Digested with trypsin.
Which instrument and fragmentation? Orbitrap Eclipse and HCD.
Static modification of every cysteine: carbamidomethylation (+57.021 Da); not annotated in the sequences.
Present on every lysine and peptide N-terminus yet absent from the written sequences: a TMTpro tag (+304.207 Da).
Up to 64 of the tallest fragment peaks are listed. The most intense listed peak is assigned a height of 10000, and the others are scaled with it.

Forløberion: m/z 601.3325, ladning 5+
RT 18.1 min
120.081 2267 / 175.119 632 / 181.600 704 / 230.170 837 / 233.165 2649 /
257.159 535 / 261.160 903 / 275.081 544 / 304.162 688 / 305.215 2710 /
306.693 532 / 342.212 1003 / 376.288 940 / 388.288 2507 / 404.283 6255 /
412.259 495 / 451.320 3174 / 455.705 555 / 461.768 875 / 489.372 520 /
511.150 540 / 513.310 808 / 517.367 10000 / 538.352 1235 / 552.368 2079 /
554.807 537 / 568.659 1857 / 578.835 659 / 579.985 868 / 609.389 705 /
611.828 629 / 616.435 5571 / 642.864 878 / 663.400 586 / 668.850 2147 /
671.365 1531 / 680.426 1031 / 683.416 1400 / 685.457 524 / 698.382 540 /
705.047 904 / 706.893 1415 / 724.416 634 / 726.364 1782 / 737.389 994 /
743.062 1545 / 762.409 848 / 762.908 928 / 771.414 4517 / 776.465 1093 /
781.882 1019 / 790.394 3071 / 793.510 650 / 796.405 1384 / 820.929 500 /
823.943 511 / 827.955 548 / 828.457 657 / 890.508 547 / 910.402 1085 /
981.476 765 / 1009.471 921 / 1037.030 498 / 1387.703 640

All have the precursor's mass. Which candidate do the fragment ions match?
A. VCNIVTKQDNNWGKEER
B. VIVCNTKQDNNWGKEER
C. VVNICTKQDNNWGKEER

The answer is VIVCNTKQDNNWGKEER, option B. For the b and y ions, the match counts are 13 for A, 17 for B and 13 for C.

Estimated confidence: high
Interpreted peaks:
- y1, 175.119
- internal CN, 275.081
- y2, 304.162
- cleaved tag, 305.215
- a1, 376.288
- b1, 404.283
- y5++, 461.768
- a2, 489.372
- b2, 517.367
- y6++, 554.807
- y7++, 611.828
- b3, 616.435
- y8++, 668.850
- y11+++, 671.365
- y12+++, 705.047
- y9++, 726.364
- y13+++, 743.062
- b4, 776.465
- y10-NH3++, 781.882
- y10++, 790.394
- y14+++, 796.405
- b5, 890.508